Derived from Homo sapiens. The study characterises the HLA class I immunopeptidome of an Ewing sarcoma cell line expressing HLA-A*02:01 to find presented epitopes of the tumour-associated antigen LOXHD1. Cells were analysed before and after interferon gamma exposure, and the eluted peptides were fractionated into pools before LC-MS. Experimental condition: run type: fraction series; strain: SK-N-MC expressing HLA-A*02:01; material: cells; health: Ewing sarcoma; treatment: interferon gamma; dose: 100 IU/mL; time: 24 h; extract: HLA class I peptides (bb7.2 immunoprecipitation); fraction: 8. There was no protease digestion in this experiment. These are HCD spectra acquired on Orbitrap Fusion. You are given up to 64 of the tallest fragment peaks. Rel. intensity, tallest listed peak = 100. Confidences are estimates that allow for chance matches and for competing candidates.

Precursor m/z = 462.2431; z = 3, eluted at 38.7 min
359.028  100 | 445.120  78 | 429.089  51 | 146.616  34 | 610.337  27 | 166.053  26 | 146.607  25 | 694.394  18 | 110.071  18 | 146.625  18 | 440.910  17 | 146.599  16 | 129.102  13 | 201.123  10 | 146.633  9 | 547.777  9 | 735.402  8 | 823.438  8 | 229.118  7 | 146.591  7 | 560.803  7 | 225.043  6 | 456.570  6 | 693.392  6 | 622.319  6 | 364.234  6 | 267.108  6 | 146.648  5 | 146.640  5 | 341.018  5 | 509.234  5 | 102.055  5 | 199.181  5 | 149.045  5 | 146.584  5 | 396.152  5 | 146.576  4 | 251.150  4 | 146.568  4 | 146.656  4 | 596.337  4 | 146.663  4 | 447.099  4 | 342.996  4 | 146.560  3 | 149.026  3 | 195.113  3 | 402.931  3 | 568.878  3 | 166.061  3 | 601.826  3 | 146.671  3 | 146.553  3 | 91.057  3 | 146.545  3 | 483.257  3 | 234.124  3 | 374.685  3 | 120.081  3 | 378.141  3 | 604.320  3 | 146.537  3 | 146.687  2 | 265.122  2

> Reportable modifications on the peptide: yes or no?
Yes, the peptide is modified: oxidation on M11.

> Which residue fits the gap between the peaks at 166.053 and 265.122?
The gap amounts to 99.069; the matching residue is valine (V) at residue mass 99.068.

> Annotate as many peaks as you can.
166.053 y_1 +M[Oxidation]
265.122 y_2 +V
364.234 b_3 +LLH
622.319 b_5 +EE
735.402 b_6 +L
560.803 b_9 2+ +KEQ
610.337 b_10 2+ +V
201.123 y_2-CH4SO
601.826 b_10-NH3 2+
199.181 a_2
440.910 p-CH4SO 3+
456.570 p-NH3 3+
102.055 immonium E
110.071 immonium H

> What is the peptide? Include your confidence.
LLHEELKEQVM[Oxidation]
Estimated confidence: high, 98%

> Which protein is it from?
Ubiquitin carboxyl-terminal hydrolase 33 (USP33, Q8TEY7), residues 282 to 292.

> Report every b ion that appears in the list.
b3, b5, b6, b9 and b10.

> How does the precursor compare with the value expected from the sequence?
Since the calculated m/z is 462.2429, the error works out to +0.5 ppm.

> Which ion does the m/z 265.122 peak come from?
mz=265.122; ion=y_2; description=the last 2 residues (VM), charge 1+